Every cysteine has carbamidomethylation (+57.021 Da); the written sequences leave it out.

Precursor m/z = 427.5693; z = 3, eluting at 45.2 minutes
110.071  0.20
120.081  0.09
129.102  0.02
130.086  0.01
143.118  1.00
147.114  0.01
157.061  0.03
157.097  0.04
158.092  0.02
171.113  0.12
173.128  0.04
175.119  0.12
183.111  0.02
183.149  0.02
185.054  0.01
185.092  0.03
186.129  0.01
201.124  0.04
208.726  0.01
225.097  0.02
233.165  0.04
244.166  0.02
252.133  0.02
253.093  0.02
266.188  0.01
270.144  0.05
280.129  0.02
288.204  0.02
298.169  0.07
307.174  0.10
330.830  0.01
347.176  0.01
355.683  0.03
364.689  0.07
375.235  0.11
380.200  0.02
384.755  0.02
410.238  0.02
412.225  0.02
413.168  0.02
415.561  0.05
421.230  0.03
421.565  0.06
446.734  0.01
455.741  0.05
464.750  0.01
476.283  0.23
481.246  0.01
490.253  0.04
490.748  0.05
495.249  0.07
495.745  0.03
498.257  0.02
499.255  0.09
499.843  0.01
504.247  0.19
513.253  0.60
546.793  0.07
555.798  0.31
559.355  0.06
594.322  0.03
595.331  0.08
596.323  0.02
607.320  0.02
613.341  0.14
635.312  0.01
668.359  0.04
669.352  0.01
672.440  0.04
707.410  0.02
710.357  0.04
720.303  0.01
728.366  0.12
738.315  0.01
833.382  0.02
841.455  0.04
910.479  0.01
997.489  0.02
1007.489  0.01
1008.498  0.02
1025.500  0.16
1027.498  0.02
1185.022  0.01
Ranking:
  GLLSS(-18.01)LDHTSIR | 85%
  GLLS(-18.01)SLDHTSIR | 5%
Mods: dehydration on S5
Molecular formula: C55H93N17O18
Theoretical neutral mass: 1279.6884 Da
Error: -1.9 ppm
Cleavages seen: 10 of 11
Measured neutral mass: 1279.686 Da
Stretches of unproven order: G1-L2
Fragment assignments for the leading candidate:
immonium H 110.07
a2 143.12
internal-SS(-18.01) 157.06
y1-NH3 158.09
b2 171.11
internal-LS-CO 173.13
y1 175.12
internal-S(-18.01)L 183.11
internal-LS 201.12
internal-DH-CO 225.10
internal-LSS(-18.01)-H2O 252.13
internal-DH 253.09
b3-H2O 266.19
internal-LSS(-18.01) 270.14
y2 288.20
y5-H2O^2 298.17
y5^2 307.17
y6-H2O^2 355.68
y6^2 364.69
y3 375.24
y7-H2O^2 412.23
y7^2 421.23
parent-H2O^3 421.57
y8-H2O^2 446.73
y8^2 455.74
y4 476.28
y9-H2O^2 490.25
y9-NH3^2 490.75
y9^2 499.26
y10-H2O^2 546.79
y10^2 555.80
y5-H2O 595.33
y5 613.34
b7 668.36
y6-H2O 710.36
y6 728.37
y7 841.46
y8 910.48

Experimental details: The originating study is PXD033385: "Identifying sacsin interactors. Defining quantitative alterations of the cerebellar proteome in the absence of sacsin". Species listed for the study: Homo sapiens and Mus musculus. Conditions of this sample: strain: C57BL/6; material: cerebellum; genotype: wild type; extract: whole tissue lysate (8 M urea); method: Orbitrap Exploris 480. The protease used was trypsin. The fragments were produced by HCD.